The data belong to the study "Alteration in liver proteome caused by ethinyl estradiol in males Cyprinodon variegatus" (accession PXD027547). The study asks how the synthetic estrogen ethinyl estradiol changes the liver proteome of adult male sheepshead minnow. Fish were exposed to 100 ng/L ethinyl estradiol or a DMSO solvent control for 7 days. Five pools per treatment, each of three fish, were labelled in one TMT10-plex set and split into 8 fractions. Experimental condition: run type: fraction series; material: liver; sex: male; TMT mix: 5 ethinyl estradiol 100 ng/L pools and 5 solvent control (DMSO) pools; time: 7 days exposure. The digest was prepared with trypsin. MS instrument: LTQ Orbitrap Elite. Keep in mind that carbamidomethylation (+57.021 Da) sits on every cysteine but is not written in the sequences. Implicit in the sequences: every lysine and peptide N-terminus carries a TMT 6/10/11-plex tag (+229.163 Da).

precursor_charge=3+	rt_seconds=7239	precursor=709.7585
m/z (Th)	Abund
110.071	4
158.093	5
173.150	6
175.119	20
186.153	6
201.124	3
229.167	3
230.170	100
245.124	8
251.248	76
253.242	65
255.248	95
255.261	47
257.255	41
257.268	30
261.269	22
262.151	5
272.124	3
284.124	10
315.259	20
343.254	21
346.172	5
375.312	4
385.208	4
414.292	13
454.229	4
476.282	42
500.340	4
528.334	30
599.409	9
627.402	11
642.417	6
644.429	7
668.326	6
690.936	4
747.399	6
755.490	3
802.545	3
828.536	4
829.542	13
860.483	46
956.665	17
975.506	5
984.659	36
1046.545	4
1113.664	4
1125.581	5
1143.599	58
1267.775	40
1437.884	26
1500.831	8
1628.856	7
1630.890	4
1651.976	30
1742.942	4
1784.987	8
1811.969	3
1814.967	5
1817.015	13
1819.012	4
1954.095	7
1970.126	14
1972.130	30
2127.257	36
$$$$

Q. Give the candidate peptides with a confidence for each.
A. {"IANVKPADLGVDLTSR": "99%"}

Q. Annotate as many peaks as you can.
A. 175.119 [y(1)], 262.151 [y(2)], 476.282 [y(4)], 747.399 [y(7)], 860.483 [y(8)], 975.506 [y(9)], 1046.545 [y(10)], 1143.599 [y(11)], 343.254 [b(1)], 414.292 [b(2)], 528.334 [b(3)], 627.402 [b(4)], 984.659 [b(5)], 1267.775 [b(8)], 690.936 [b(9) 2+], 1437.884 [b(10)], 1651.976 [b(12)], 158.093 [y(1)-NH3], 245.124 [y(2)-NH3], 346.172 [y(3)-NH3], 1125.581 [y(11)-H2O], 315.259 [a(1)], 500.340 [a(3)], 599.409 [a(4)], 956.665 [a(5)], 2127.257 [precursor], 272.124 [int(GVD)], 284.124 [int(PAD)], 385.208 [int(DLGV)], 454.229 [int(PADLG)], 642.417 [int(ANVK)], 230.170 [whole tag]

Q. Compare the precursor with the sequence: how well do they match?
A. Computed m/z 709.7561, giving +3.4 ppm error.